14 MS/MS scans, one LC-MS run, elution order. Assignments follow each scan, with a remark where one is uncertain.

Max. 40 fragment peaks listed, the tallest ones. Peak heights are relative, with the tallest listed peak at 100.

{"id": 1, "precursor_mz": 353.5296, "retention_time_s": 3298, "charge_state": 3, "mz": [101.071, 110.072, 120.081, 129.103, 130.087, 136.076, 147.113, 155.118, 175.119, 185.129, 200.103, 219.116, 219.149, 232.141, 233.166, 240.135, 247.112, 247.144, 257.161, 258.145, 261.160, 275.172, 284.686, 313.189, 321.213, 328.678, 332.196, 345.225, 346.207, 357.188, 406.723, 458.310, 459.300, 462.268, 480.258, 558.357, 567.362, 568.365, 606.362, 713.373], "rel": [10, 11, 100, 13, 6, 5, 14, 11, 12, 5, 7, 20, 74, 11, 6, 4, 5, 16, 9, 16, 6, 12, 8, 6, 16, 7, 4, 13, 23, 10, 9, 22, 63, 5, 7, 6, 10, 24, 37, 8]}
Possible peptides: {"VFVGH[Carbamidomethyl]LSSR": "more likely than not"}
Annotated peaks:
immonium H	110.072
immonium F	120.081
y1+	175.119
a2+	219.149
b2+	247.144
y5++	328.678
y6++	357.188
y7++	406.723
y4+	462.268
y8++	480.258
y6+	713.373

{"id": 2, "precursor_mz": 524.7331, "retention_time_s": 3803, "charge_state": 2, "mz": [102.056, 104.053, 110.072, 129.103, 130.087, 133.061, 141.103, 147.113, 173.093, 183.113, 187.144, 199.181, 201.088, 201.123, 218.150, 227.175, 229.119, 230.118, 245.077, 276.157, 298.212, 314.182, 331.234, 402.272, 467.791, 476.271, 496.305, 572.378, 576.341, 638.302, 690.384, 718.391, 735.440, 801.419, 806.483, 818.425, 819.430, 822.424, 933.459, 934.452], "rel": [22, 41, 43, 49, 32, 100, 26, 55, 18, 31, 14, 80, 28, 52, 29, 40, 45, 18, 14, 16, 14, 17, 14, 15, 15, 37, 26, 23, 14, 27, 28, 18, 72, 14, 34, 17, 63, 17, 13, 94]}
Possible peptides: {"LIEAEDNMN": "less likely"}
Annotated peaks:
immonium E	102.056
immonium M	104.053
y1+	133.061
a2+	199.181
b2+	227.175

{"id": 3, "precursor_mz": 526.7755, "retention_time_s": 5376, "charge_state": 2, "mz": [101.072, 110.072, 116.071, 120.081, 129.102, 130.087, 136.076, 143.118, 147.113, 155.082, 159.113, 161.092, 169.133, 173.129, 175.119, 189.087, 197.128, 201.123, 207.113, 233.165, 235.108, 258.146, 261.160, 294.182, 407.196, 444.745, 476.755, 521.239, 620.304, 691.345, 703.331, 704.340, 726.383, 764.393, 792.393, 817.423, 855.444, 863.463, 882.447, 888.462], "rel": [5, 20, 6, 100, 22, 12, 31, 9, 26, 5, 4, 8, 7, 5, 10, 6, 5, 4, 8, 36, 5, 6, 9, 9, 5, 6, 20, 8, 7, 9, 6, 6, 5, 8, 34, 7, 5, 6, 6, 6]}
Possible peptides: {"TSVDNLFQK with an M+1 precursor": "more likely than not"}
Annotated peaks:
immonium Q	101.072
immonium F	120.081
y1-H2O+	129.102
y1-NH3+	130.087
y1+	147.113
a2+	161.092
b2+	189.087
y2-NH3+	258.146
y6+	764.393
y7+	863.463

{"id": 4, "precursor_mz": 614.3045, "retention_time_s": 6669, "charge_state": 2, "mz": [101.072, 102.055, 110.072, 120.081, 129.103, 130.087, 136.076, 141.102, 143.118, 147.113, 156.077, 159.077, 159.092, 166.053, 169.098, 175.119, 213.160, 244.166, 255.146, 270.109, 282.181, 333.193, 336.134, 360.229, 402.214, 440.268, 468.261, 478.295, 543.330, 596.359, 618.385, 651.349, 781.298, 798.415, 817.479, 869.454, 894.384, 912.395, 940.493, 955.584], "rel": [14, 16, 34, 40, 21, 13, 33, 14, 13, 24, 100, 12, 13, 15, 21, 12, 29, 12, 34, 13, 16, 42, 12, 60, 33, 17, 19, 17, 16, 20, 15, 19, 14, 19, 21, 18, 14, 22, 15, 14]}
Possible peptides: {"ASEAAFGLSGW[Trp->Kynurenin]K": "more likely than not"}
Annotated peaks:
immonium E	102.055
immonium F	120.081
y1-H2O+	129.103
y1-NH3+	130.087
y1+	147.113
b2+	159.077
immonium W	159.092
b3-H2O+	270.109
y6+	651.349
y7+	798.415
y8+	869.454
y9+	940.493

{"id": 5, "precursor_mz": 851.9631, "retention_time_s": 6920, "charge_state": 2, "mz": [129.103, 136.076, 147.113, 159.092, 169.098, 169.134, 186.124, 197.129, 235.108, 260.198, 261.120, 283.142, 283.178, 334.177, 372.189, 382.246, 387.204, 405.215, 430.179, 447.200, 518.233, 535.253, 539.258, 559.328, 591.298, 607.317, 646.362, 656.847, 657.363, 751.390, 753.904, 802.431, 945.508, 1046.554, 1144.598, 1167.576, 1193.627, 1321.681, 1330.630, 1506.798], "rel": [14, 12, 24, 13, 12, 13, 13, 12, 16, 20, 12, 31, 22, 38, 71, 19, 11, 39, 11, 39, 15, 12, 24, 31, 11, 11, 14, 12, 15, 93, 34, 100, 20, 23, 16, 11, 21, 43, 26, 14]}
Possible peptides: {"VPK[Carbamidomethyl]GAFTGEISPAMIK": "more likely than not"}
Annotated peaks:
y1-H2O+	129.103
y1+	147.113
PA internal	169.098
a2+	169.134
b2+	197.129
y2+	260.198
PK[Carbamidomethyl] internal	283.178
b3+	382.246
y5+	559.328
y6+	646.362
b13++	656.847
y14++	753.904
y15++	802.431
y9+	945.508
y10+	1046.554
b11+	1144.598
y11+	1193.627
y13+	1321.681
y14+	1506.798

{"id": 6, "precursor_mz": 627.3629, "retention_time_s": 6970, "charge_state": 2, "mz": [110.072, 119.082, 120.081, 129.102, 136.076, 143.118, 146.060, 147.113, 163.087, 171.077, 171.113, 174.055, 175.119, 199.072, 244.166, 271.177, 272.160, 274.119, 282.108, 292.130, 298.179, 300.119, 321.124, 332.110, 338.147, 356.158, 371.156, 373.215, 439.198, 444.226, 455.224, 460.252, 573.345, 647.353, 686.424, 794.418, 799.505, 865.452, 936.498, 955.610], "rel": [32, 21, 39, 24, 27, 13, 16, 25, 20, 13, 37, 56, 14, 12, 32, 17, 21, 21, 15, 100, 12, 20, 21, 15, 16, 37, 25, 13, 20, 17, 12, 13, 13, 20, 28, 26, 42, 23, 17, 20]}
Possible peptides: {"[Delta:H(2)C(2)]-NGTGVIILSPTR": "more likely than not", "[Delta:H(2)C(2)]-NGTGVLILSPTR": "less likely"}
Mass alone cannot separate the I and L versions.
Annotated peaks, taking the likeliest candidate:
y1+	175.119
b3-NH3+	282.108
LSP internal	298.179
b4-H2O+	338.147
b4+	356.158
y3+	373.215
b5+	455.224
y4+	460.252
y5+	573.345
y6+	686.424
y7+	799.505
y9+	955.610

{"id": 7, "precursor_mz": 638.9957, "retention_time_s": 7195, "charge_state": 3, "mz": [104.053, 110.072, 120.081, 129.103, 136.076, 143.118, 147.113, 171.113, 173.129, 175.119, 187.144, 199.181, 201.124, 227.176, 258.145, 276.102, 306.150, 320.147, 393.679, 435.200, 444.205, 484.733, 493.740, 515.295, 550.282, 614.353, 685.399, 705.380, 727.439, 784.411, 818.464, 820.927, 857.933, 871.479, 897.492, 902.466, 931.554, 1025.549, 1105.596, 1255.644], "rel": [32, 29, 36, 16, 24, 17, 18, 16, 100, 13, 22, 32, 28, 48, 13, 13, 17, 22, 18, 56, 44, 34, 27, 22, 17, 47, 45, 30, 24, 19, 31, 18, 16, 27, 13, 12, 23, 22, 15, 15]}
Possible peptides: {"ENKSSITELQYFIGER with an M+1 precursor": "less likely", "GDSMGPLQQRANLRAGSR with an M+1 precursor": "less likely"}
More than one sequence is compatible with the scan.
Annotated peaks, taking the likeliest candidate:
immonium F	120.081
immonium Y	136.076
y1+	175.119
y6+	784.411
y8+	1025.549
y10+	1255.644

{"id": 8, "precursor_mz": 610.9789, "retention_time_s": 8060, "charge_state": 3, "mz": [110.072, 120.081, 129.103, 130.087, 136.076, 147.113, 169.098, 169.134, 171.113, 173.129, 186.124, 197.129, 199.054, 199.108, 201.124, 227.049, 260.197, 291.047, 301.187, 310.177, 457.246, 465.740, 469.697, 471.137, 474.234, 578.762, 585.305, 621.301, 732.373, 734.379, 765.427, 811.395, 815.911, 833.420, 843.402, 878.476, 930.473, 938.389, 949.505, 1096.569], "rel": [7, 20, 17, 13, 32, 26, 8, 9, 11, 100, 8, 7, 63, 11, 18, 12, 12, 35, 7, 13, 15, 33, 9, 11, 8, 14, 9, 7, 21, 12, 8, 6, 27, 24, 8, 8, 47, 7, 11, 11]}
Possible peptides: {"SIYGEK[Carbamidomethyl]FADENFILK": "more likely than not", "SIYGE[Carbamidomethyl]KFADENFILK": "less likely"}
These differ only in where the modification sits.
Annotated peaks, taking the likeliest candidate:
immonium F	120.081
y1-H2O+	129.103
y1-NH3+	130.087
immonium Y	136.076
y1+	147.113
a2+	173.129
b2+	201.124
y2+	260.197
y12++	734.379
y13++	815.911
y8+	949.505
y9+	1096.569

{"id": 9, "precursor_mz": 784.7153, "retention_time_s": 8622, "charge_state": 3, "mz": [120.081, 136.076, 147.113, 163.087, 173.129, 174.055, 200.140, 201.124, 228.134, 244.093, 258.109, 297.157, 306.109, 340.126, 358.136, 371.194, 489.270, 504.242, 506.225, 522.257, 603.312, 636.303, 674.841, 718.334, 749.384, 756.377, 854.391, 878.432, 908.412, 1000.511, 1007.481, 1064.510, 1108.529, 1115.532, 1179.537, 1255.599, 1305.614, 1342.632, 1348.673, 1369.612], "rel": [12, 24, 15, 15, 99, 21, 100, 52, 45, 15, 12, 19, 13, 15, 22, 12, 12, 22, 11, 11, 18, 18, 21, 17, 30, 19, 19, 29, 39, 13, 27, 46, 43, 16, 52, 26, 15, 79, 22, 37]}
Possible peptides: {"ENNIEQIYPVNAISFHNVHN": "highly likely"}
Annotated peaks:
immonium F	120.081
immonium Y	136.076
b2+	244.093
b3-H2O+	340.126
b3+	358.136
y12++	674.841
y13++	756.377
y7+	854.391
y12+	1348.673

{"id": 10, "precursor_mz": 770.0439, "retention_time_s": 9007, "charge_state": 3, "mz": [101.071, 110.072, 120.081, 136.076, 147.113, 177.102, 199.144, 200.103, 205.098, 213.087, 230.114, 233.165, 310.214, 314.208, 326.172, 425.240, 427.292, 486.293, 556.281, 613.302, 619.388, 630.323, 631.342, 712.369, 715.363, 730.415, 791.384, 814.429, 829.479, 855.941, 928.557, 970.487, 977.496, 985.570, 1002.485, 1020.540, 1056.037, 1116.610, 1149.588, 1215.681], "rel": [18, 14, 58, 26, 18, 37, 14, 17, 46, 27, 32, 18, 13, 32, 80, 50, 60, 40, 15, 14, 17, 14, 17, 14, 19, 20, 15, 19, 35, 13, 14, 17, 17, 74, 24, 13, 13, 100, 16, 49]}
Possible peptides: {"GFVPNM[Oxidation]HVEGVFYVNDPLEK with an M+1 precursor": "highly likely"}
Annotated peaks:
immonium H	110.072
immonium F	120.081
immonium Y	136.076
y1+	147.113
a2+	177.102
b2+	205.098
DPL internal	326.172
y4+	486.293
y6+	715.363
y7+	814.429
y17-CH4SO++	970.487
y8+	977.496
y17++	1002.485

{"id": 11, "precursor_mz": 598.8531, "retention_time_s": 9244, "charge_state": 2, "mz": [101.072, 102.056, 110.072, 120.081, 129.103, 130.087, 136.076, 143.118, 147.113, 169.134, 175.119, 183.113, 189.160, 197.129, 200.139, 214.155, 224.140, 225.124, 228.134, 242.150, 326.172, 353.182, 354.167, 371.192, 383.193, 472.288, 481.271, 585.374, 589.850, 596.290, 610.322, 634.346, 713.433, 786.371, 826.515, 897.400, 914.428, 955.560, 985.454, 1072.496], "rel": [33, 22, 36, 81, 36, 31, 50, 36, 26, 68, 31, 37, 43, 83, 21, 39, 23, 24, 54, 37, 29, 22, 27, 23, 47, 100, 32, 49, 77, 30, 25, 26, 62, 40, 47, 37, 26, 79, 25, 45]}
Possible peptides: {"QLELQLPSLR": "almost certain"}
Annotated peaks:
a1+	101.072
immonium E	102.056
y1+	175.119
a2+	214.155
b2-H2O+	224.140
b2-NH3+	225.124
b2+	242.150
b3-H2O+	353.182
b3-NH3+	354.167
b3+	371.192
y4+	472.288
y5+	585.374
precursor-H2O++	589.850
y6+	713.433
y7+	826.515
y8+	955.560

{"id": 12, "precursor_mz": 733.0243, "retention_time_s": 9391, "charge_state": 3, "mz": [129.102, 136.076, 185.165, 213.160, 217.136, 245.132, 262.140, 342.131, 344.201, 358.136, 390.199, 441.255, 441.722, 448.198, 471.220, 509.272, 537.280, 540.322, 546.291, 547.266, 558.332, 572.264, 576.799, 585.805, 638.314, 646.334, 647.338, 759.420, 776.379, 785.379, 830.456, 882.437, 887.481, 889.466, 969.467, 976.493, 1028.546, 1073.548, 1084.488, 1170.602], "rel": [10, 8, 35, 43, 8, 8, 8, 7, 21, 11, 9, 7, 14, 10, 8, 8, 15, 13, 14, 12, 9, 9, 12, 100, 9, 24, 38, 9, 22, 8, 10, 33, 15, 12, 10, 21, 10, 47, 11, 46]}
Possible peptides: {"YFHVVIAGPQ[Deamidated]DSPFEGGTFK": "highly likely", "YFHVVIAGPQDSPFEGGTFK with an M+1 precursor": "less likely"}
The 1 Da shift has two readings: isotope or deamidation.
Annotated peaks, taking the likeliest candidate:
y1-H2O+	129.102
immonium Y	136.076
PQ[Deamidated]D internal	342.131
y8++	441.722
b3+	448.198
y5+	509.272
b4+	547.266
y6+	638.314
b5+	646.334
b6+	759.420
y7+	785.379
b7+	830.456
y8+	882.437
b8+	887.481
y9+	969.467
y10+	1084.488

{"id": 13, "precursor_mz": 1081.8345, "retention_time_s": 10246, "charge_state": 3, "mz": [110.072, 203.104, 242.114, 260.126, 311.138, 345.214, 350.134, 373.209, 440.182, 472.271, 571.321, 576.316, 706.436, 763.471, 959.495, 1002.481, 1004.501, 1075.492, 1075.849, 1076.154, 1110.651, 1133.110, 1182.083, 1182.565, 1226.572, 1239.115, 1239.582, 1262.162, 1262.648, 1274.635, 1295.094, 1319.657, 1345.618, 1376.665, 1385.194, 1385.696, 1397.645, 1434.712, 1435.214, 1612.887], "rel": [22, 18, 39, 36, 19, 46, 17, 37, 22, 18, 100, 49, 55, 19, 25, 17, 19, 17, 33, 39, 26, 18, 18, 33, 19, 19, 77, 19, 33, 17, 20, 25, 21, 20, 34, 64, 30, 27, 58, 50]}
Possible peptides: {"YFELTHDVDDIGFSLNHPNQYFAESQR with an M+1 precursor": "highly likely"}
Annotated peaks:
immonium H	110.072
y4++	260.126
b2+	311.138
b3+	440.182
y17++	1004.501
precursor-H2O+++	1075.492
y21++	1226.572
y10+	1239.582
y22++	1295.094
y23++	1345.618

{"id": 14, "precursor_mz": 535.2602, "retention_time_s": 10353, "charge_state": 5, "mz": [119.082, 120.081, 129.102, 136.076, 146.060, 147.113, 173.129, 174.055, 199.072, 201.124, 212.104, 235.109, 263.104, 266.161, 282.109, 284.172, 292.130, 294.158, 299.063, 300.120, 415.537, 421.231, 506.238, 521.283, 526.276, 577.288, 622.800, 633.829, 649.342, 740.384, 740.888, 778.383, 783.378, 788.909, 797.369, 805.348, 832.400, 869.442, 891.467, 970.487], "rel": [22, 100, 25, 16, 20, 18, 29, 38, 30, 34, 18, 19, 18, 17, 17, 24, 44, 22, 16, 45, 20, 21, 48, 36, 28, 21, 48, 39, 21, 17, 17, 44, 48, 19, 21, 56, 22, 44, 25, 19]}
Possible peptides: {"TW[Trp->Kynurenin]PDHGVPSDPGGVLDFLEEVHHK": "highly likely"}
Annotated peaks:
immonium F	120.081
y1-H2O+	129.102
y1+	147.113
PGG internal	212.104
y2-H2O+	266.161
PSD-H2O internal	282.109
y2+	284.172
b2+	292.130
HGV internal	294.158
PSD internal	300.120
y3+	421.231
PDHGV internal	506.238
y14+++	526.276
y9++	577.288
y10++	633.829
y5+	649.342
y13++	740.384
y13++ isotope	740.888
y6+	778.383
y14++	788.909
y7+	891.467

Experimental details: Sample details: organism: Gallus gallus; fraction: high-pH fraction 7. Enzymatic digestion was performed using trypsin. The instrument in this experiment was Q Exactive; ions were fragmented by HCD.